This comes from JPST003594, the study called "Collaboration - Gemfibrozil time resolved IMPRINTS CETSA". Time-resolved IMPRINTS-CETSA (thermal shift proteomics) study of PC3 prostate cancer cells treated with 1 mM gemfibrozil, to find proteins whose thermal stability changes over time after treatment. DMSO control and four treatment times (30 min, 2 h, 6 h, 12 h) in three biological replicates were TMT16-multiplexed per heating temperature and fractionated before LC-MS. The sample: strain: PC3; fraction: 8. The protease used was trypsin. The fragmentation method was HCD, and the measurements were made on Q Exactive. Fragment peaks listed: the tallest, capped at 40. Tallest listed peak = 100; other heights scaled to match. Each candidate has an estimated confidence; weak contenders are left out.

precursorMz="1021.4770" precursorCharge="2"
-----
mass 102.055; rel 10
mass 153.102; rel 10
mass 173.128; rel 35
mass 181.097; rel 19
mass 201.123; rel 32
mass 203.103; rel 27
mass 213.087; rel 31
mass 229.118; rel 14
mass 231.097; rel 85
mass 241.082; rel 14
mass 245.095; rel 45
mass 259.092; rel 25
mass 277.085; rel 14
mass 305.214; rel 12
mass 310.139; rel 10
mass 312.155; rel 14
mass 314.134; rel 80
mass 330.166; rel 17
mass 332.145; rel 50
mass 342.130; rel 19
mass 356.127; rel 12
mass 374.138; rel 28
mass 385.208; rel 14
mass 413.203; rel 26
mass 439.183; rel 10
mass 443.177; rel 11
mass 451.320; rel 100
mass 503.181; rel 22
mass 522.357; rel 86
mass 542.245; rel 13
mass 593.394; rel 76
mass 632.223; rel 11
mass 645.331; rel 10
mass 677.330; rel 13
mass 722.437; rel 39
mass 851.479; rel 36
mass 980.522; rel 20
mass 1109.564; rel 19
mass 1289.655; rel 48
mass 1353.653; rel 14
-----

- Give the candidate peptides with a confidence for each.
    TETVEEPM[+15.9949]EEEEAAK[+304.2071]	98%

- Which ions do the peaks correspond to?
  m/z 102.06: imm. E
m/z 173.13: TV-CO internal
m/z 201.12: TV internal
m/z 203.10: a2
m/z 213.09: b2-H2O
m/z 229.12: VE internal
m/z 231.10: b2
m/z 241.08: EE-H2O internal
m/z 245.10: PM[+15.9949] internal
m/z 259.09: EE internal
m/z 277.09: M[+15.9949]E internal
m/z 305.21: tag ion
m/z 312.16: ETV-H2O internal
m/z 314.13: b3-H2O
m/z 330.17: ETV internal
m/z 332.15: b3
m/z 356.13: EPM[+15.9949]-H2O internal
m/z 374.14: EPM[+15.9949] internal
m/z 413.20: b4-H2O
m/z 451.32: y1
m/z 503.18: EEPM[+15.9949] internal
m/z 522.36: y2
m/z 542.25: b5-H2O
m/z 593.39: y3
m/z 632.22: PM[+15.9949]EEE internal
m/z 645.33: y9-CH4SO^2
m/z 677.33: y9^2
m/z 722.44: y4
m/z 851.48: y5
m/z 980.52: y6
m/z 1109.56: y7
m/z 1289.66: y9-CH4SO
m/z 1353.65: y9

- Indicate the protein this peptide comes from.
  Endoplasmin (HSP90B1, P14625), residues 286 to 300.

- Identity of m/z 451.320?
  The ion y1 accounts for m/z 451.320: the last residue (K), charge 1+.

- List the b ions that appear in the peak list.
  b2 and b3.